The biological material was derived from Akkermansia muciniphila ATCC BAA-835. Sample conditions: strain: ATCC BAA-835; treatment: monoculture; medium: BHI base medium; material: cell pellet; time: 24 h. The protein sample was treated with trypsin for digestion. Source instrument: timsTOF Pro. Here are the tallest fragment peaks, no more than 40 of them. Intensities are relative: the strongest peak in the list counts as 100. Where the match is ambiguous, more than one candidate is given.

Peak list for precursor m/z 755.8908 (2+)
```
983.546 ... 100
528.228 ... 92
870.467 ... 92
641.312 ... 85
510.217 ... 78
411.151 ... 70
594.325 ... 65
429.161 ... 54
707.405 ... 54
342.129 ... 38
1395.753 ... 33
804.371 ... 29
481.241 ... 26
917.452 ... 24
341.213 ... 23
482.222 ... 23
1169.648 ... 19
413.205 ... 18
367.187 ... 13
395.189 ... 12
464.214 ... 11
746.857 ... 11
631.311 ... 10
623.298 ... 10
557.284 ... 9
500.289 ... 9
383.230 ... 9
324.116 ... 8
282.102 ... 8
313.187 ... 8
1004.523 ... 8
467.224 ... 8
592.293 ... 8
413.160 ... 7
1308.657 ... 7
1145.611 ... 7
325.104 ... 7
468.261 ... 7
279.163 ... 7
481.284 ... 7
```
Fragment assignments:
481.241: y4
594.325: y5 +I
707.405: y6 +L
870.467: y7 +Y
983.546: y8 +L
1169.648: y10 +SV
1395.753: y12 +PE
342.129: b3 +DPE
429.161: b4 +S
528.228: b5 +V
641.312: b6 +L
804.371: b7 +Y
917.452: b8 +L
464.214: y4-NH3
324.116: b3-H2O
411.151: b4-H2O
510.217: b5-H2O
623.298: b6-H2O
Top candidate: DPESVLYLINYGK
How sure: almost certain, 99%
Precursor error: -3.0 ppm
Intensity explained: 80%
Backbone bonds with an ion: 8 of 12
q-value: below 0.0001
Precursor neutral mass: 1509.767 Da